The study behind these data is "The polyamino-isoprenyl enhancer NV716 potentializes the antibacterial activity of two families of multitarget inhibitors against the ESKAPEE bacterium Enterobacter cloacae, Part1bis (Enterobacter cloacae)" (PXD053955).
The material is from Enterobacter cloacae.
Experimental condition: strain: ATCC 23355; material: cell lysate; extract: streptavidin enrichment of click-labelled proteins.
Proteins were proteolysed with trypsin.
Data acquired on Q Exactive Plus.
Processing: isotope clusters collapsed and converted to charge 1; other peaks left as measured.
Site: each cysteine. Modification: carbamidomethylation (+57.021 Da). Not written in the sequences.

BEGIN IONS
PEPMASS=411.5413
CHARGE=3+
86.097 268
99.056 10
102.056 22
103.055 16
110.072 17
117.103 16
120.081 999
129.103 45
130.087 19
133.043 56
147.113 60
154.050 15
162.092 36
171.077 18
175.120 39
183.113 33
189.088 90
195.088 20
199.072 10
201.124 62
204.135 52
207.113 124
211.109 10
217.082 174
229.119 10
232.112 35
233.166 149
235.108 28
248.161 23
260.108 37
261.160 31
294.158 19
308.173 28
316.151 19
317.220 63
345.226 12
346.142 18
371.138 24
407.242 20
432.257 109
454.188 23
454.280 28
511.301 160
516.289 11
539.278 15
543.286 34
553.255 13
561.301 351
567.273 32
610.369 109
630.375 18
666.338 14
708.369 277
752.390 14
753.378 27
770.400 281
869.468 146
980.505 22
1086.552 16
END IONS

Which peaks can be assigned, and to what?
Imm-L/I 86.097
Imm-E 102.056
Imm-H 110.072
Imm-F 120.081
y1-H2O+ 129.103
y1-NH3+ 130.087
Imm-C(cam) 133.043
y1+ 147.113
internal-SE-CO 189.088
internal-GH 195.088
internal-SE-H2O 199.072
internal-EV-CO 201.124
y2+ 204.135
a2+ 207.113
internal-EV-H2O 211.109
internal-SE 217.082
internal-EV 229.119
internal-VC-CO 232.112
b2+ 235.108
internal-VC 260.108
internal-VGH 294.158
internal-GHL 308.173
internal-SEV 316.151
y3+ 317.220
b3-H2O+ 346.142
internal-VGHL 407.242
internal-CVGH 454.188
y4+ 454.280
y5+ 511.301
y6+ 610.369
y7-NH3+ 753.378
y7+ 770.400
y8+ 869.468
y9-H2O+ 980.505

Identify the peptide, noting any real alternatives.
FSEVCVGHLGK
Reliability: near certain, 99%

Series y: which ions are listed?
y1, y2, y3, y4, y5, y6, y7 and y8.